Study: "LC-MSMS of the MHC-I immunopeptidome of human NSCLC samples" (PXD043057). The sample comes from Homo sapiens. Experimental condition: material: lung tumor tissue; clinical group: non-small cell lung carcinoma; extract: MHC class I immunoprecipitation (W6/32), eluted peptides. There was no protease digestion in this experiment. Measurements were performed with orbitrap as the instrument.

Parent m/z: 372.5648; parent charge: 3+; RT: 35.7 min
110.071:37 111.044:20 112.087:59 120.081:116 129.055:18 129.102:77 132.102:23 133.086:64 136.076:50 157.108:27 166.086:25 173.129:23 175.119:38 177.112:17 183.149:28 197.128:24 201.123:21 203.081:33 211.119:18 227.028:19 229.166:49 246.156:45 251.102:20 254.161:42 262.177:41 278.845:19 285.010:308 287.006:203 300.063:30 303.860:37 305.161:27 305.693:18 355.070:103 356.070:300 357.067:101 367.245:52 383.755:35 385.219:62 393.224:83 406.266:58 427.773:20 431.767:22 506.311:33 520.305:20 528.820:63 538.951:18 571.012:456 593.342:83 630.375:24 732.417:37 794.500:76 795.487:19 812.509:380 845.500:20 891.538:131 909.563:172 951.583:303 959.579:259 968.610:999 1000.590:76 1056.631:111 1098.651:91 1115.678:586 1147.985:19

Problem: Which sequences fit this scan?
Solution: RPLRSIARF
Reliability: firm, 99%

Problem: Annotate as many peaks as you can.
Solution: precursor = 1115.678 | y8 = 959.579 | imm. F = 120.081 | y3 = 393.224 | y5 = 593.342 | b7 = 794.500 | imm. R-17 = 112.087 | b3 = 367.245 | b2 = 254.161 | b4^2 = 262.177 | b3-18^2 = 175.119 | y6-17 = 732.417 | y4 = 506.311 | y2-17 = 305.161 | y1 = 166.086 | y7^2 = 431.767 | y7-17 = 845.500 | b5^2 = 305.693

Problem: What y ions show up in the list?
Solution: y1, y3, y4, y5, y7 and y8.

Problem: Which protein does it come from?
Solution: Protein spire homolog 1 (SPIRE1, Q08AE8), residues 664 to 672.

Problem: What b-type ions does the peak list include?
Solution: b2, b3, b4, b5 and b7.

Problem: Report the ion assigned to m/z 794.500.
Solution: m/z 794.500 is assigned as b7, that is, the first 7 residues (RPLRSIA), charge 1+.